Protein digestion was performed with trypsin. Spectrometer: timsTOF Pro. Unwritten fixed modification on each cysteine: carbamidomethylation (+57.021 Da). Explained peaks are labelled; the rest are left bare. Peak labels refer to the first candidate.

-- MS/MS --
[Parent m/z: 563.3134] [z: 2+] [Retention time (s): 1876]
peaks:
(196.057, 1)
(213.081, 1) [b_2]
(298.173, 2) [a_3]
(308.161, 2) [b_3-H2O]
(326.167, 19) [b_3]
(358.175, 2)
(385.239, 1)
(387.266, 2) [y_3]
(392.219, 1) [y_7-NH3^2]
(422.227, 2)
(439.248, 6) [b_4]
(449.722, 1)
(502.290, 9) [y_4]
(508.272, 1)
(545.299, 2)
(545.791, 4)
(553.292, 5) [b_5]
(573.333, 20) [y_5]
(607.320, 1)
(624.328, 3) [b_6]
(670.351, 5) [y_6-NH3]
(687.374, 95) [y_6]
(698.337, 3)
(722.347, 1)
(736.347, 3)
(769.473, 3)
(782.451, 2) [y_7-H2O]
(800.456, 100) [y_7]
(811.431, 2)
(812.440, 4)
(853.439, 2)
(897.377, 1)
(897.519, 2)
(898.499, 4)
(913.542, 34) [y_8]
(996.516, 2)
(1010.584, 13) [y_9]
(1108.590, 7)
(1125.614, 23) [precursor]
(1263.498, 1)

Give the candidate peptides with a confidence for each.
1) DPLLNADLVR, probability 99%

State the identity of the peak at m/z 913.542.
Peak m/z 913.542 -> y_8: the last 8 residues (LLNADLVR), charge 1+.